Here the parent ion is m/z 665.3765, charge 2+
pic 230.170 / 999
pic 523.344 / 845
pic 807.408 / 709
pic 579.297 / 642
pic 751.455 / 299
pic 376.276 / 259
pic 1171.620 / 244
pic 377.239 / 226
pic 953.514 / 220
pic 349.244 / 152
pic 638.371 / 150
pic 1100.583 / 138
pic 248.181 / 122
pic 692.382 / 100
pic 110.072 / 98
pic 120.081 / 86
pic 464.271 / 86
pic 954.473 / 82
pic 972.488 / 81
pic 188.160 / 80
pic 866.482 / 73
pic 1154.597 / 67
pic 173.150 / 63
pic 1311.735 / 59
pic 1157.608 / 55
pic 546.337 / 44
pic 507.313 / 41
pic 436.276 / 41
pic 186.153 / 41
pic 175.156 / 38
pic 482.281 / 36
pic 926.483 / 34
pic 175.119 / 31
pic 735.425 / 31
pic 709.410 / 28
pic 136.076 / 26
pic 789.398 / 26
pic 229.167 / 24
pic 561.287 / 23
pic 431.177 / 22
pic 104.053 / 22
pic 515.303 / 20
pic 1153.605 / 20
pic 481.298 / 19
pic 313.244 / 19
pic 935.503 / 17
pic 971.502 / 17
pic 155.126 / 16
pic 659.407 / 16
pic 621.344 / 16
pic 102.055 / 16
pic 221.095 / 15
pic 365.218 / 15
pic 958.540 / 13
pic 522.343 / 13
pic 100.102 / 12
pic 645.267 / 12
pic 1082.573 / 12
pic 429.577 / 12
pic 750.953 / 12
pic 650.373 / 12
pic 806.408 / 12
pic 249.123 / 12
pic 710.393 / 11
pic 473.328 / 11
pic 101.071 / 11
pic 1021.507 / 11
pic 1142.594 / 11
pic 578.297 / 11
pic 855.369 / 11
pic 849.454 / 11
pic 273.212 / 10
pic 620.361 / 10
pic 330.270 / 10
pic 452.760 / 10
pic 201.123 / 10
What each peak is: [(120.081, "F immonium"), (230.170, "intact tag"), (349.244, "a1"), (376.276, "y1"), (377.239, "b1"), (431.177, "int(SDLD)"), (436.276, "a2"), (464.271, "b2"), (523.344, "y2"), (561.287, "b3-18"), (579.297, "b3"), (620.361, "y3-18"), (621.344, "y3-17"), (638.371, "y3"), (692.382, "b4"), (751.455, "y4"), (789.398, "b5-18"), (807.408, "b5"), (849.454, "y5-17"), (866.482, "y5"), (926.483, "a6"), (935.503, "y6-18"), (953.514, "y6"), (954.473, "b6")]
Proposed peptide: [+229.1629]-FSDLDFK[+229.1629]
Estimated probability: 0.99
Mods: a TMT 6/10/11-plex tag on the N-terminus and a TMT 6/10/11-plex tag on K7
Elemental formula: C57[13C]8H98N10[15N]2O17
Monoisotopic mass: 1328.7382 Da
Error: +0.2 ppm
Intensity explained: 74%
Backbone bonds with an ion: 6 of 6
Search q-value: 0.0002
Measured neutral mass: 1328.738 Da

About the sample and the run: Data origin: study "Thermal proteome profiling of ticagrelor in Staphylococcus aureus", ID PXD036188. The sample material stems from Staphylococcus aureus. Sample details: tmt mix: ticagrelor doses and temperatures (2D thermal proteome profiling). Enzyme: trypsin. Acquired on Q Exactive.